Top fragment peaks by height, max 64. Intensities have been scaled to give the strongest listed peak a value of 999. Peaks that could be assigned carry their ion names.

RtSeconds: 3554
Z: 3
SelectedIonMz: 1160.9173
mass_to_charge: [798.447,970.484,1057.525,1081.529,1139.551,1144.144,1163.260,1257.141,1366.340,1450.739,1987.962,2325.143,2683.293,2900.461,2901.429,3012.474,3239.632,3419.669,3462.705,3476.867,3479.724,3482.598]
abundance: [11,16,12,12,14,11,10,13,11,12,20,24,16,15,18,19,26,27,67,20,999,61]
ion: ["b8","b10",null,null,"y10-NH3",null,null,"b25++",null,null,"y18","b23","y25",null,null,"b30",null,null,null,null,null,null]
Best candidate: IEAGVINTGDPVDIVGMGDEKLTSTITGVEM[+15.9949]FR
Confidence in the match: tentative
Other candidates: IEAGVINTGDPVDIVGM[+15.9949]GDEKLTSTITGVEMFR (doubtful)

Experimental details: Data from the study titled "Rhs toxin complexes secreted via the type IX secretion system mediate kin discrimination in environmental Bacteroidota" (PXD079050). The sample was sourced from Chryseobacterium nematophagum. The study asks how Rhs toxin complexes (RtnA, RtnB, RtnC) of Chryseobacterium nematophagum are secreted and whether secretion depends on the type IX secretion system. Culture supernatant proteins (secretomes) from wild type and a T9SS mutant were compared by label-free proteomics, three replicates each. Digestion enzyme: trypsin. The instrument in this experiment was timsTOF HT.